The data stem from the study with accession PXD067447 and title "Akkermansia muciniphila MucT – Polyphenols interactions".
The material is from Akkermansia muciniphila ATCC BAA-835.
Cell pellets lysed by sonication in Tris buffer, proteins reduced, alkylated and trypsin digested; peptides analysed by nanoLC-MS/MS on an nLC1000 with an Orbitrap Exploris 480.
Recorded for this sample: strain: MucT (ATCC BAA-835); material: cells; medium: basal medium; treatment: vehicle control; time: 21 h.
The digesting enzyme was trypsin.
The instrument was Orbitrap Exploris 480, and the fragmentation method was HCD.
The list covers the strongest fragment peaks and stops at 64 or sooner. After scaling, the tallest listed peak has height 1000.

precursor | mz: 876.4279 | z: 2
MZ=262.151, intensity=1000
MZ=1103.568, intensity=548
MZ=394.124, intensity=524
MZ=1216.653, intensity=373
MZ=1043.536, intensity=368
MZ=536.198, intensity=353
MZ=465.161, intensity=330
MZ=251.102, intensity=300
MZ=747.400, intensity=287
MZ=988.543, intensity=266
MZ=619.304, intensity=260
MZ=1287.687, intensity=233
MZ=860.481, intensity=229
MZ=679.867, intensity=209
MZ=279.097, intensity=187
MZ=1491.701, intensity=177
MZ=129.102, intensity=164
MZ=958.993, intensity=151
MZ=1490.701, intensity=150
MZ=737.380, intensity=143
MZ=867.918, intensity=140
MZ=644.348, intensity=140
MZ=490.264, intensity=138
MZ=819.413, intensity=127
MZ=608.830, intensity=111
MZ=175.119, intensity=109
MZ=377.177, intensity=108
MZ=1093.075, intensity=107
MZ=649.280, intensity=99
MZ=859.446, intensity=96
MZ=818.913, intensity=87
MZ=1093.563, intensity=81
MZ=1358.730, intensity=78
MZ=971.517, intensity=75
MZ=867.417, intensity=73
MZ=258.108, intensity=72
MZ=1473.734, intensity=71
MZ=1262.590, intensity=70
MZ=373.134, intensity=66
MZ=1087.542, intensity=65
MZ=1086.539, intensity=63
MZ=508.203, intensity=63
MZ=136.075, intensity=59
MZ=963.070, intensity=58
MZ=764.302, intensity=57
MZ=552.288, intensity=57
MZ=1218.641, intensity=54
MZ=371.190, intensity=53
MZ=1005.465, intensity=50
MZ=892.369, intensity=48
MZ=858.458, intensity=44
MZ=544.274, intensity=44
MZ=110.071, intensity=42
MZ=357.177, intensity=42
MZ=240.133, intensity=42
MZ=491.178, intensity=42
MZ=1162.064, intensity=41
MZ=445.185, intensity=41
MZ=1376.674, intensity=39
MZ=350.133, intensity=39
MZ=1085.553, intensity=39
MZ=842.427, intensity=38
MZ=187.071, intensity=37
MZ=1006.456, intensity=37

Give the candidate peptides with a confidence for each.
DYDAALDQLKELDSR (99%)

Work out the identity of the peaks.
136.075 is immonium Y, 175.119 is y1, 187.071 is internal DA, 251.102 is a2, 258.108 is internal DAA, 262.151 is y2, 279.097 is b2, 350.133 is internal YDA, 357.177 is internal LDQ, 371.190 is internal DAAL, 377.177 is y3, 394.124 is b3, 465.161 is b4, 490.264 is y4, 508.203 is a5, 536.198 is b5, 552.288 is y9 2+, 608.830 is y10 2+, 619.304 is y5, 644.348 is y11 2+, 649.280 is b6, 679.867 is y12 2+, 737.380 is y13 2+, 747.400 is y6, 764.302 is b7, 818.913 is y14 2+, 819.413 is y14 2+ isotope, 860.481 is y7, 867.417 is parent-H2O 2+, 867.918 is parent-NH3 2+, 892.369 is b8, 971.517 is y8-NH3, 988.543 is y8, 1085.553 is y9-H2O, 1086.539 is y9-NH3, 1087.542 is y9-NH3 isotope, 1103.568 is y9, 1216.653 is y10, 1262.590 is b11, 1287.687 is y11, 1358.730 is y12, 1490.701 is b13, 1491.701 is b13 isotope

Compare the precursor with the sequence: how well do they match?
The theoretical m/z is 876.4260, which gives an error of +2.2 ppm.

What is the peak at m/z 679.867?
m/z 679.867 is y12 2+: the last 12 residues (AALDQLKELDSR), charge 2+.

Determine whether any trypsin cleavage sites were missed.
It contains 1, located after K10.

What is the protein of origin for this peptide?
Capsular exopolysaccharide family (Amuc_1413, B2UKW3), residues 376 to 390.